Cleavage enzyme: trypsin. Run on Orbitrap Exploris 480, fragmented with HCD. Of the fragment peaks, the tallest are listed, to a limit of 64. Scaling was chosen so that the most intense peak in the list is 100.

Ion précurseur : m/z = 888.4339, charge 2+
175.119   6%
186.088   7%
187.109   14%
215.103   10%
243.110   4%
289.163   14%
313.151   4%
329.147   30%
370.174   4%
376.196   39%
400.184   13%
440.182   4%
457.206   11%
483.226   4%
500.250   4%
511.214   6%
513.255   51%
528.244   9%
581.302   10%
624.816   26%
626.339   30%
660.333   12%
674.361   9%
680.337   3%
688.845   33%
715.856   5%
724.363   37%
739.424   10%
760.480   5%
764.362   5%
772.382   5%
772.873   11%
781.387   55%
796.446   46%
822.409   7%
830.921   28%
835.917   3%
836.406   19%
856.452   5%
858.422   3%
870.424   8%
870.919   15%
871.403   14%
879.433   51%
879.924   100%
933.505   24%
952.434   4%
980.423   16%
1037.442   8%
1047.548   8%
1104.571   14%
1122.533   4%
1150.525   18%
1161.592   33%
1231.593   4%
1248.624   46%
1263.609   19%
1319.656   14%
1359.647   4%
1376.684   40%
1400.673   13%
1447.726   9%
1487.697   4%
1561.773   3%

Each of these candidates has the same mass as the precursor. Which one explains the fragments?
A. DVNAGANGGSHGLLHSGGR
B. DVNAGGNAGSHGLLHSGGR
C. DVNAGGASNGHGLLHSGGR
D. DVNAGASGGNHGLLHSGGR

D, that is, DVNAGASGGNHGLLHSGGR.

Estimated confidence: 99%
Peak labels: 175.119 y1 | 186.088 internal-NA | 187.109 a2 | 215.103 b2 | 243.110 internal-NAG | 289.163 y3 | 329.147 b3 | 376.196 y4 | 400.184 b4 | 440.182 b5-NH3 | 457.206 b5 | 500.250 a6 | 511.214 b6-NH3 | 513.255 y5 | 528.244 b6 | 581.302 y12++ | 624.816 y13++ | 626.339 y6 | 660.333 y14++ | 680.337 y15-NH3++ | 688.845 y15++ | 715.856 y16-NH3++ | 724.363 y16++ | 739.424 y7 | 772.382 y17-H2O++ | 772.873 b17++ | 781.387 y17++ | 796.446 y8 | 822.409 y18-NH3++ | 830.921 y18++ | 879.433 precursor-H2O++ | 879.924 precursor-NH3++ | 933.505 y9 | 980.423 b11 | 1037.442 b12 | 1047.548 y10 | 1104.571 y11 | 1122.533 a13 | 1150.525 b13 | 1161.592 y12 | 1231.593 y13-NH3 | 1248.624 y13 | 1263.609 b14 | 1319.656 y14 | 1359.647 y15-NH3 | 1376.684 y15 | 1400.673 b15 | 1447.726 y16 | 1487.697 b16 | 1561.773 y17